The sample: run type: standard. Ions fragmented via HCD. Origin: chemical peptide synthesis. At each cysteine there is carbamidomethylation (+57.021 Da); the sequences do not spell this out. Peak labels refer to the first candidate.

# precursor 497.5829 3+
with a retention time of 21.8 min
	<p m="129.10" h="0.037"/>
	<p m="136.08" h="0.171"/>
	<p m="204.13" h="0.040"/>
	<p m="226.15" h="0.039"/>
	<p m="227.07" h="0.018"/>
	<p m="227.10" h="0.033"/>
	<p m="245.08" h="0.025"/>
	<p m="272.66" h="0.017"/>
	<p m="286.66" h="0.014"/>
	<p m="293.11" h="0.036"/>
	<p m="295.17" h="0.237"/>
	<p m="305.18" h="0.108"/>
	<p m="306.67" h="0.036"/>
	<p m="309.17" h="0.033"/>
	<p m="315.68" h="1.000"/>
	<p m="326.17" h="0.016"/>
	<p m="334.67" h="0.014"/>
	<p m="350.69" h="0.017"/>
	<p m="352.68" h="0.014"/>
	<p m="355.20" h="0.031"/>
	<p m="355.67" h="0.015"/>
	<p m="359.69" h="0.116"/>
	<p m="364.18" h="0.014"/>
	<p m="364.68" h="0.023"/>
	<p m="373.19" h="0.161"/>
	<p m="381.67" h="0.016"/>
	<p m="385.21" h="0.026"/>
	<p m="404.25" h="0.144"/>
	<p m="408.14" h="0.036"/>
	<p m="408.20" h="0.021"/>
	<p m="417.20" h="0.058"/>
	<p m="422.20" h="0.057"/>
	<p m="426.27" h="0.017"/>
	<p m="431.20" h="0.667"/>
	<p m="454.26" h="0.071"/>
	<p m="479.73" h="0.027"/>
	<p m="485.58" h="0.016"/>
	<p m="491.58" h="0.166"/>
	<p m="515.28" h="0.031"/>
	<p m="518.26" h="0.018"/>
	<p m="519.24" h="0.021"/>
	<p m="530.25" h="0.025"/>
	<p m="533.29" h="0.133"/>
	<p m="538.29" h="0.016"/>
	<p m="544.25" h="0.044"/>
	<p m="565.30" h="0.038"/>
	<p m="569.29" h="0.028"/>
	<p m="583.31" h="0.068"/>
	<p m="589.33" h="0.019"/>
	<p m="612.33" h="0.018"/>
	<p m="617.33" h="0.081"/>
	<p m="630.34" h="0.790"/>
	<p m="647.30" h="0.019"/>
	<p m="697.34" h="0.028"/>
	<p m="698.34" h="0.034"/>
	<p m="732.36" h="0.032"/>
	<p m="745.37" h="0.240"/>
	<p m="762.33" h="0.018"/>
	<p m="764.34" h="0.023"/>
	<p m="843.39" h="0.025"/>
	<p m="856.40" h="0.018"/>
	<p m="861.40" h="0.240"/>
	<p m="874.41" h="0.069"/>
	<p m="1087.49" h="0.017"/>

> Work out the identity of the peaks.
315.68 [y6(2+)] | 630.34 [y6] | 431.20 [b7(2+)] | 861.40 [b7] | 745.37 [y7] | 136.08 [imm(Y)] | 491.58 [precursor-H2O(3+)] | 373.19 [y7(2+)] | 404.25 [y4] | 533.29 [y5] | 305.18 [y3] | 617.33 [b5] | 454.26 [b4] | 874.41 [y8] | 422.20 [b7-H2O(2+)] | 544.25 [b9(2+)] | 204.13 [y2] | 226.15 [b2] | 129.10 [y1-H2O] | 408.14 [internal-YED] | 293.11 [internal-YE] | 306.67 [y6-H2O(2+)] | 309.17 [b5(2+)] | 227.10 [internal-PE] | 355.20 [b3] | 515.28 [y5-H2O] | 697.34 [y12(2+)] | 479.73 [b8(2+)] | 843.39 [b7-H2O] | 245.08 [internal-ED] | 364.68 [b6-H2O(2+)] | 519.24 [y9(2+)] | 589.33 [a5] | 612.33 [y6-H2O] | 856.40 [y8-H2O] | 227.07 [internal-ED-H2O] | 426.27 [a4] | 1087.49 [b9] | 326.17 [internal-PEV] | 364.18 [y7-H2O(2+)]

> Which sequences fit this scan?
PKEVYEDPEVTGK
Reliability: secure

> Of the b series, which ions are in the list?
b2, b3, b4, b5, b7, b8 and b9.

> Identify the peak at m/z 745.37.
m/z 745.37 corresponds to y7, i.e. the last 7 residues (DPEVTGK), charge 1+.